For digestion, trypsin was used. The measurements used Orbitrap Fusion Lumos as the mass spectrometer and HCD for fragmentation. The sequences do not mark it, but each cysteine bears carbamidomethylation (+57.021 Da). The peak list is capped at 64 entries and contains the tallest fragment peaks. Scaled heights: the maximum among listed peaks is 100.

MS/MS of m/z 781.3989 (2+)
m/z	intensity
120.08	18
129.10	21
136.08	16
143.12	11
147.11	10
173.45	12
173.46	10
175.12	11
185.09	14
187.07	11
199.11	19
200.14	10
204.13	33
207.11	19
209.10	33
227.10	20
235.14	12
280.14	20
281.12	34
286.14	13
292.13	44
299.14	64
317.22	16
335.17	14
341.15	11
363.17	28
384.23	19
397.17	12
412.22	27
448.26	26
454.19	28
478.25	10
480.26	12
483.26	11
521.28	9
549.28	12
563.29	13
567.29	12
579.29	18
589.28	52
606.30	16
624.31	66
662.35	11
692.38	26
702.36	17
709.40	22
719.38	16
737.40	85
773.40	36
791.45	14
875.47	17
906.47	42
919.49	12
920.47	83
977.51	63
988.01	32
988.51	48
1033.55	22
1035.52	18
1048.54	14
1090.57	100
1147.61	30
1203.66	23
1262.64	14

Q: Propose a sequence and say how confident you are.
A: EGLDGLADVITTMAR
Probability: 0.99

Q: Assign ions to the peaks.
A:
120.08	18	?
129.10	21	?
136.08	16	?
143.12	11	?
147.11	10	?
173.45	12	?
173.46	10	?
175.12	11	y1
185.09	14	?
187.07	11	b2
199.11	19	?
200.14	10	?
204.13	33	?
207.11	19	?
209.10	33	?
227.10	20	?
235.14	12	?
280.14	20	?
281.12	34	?
286.14	13	GLD internal
292.13	44	?
299.14	64	?
317.22	16	?
335.17	14	?
341.15	11	?
363.17	28	?
384.23	19	?
397.17	12	b4-18
412.22	27	?
448.26	26	?
454.19	28	b5-18
478.25	10	y4
480.26	12	y9-18^2
483.26	11	?
521.28	9	?
549.28	12	?
563.29	13	?
567.29	12	?
579.29	18	y5
589.28	52	?
606.30	16	?
624.31	66	?
662.35	11	?
692.38	26	y6
702.36	17	?
709.40	22	?
719.38	16	?
737.40	85	?
773.40	36	?
791.45	14	y7
875.47	17	?
906.47	42	y8
919.49	12	?
920.47	83	?
977.51	63	y9
988.01	32	?
988.51	48	?
1033.55	22	?
1035.52	18	?
1048.54	14	?
1090.57	100	?
1147.61	30	y11
1203.66	23	?
1262.64	14	y12
Likely co-fragmented peptide: AHASTVGIPSNLPENGLGFLVEKEVDMLGK/4 at m/z 781.41, with 147.11 [y1] | 204.13 [y2] | 209.10 [b2] | 280.14 [b3] | 317.22 [y3] | 448.26 [y4] | 563.29 [y5] | 567.29 [b6] | 624.31 [b7] | 662.35 [y6] | 737.40 [b8] | 919.49 [y8] | 1035.52 [b11] | 1048.54 [y9]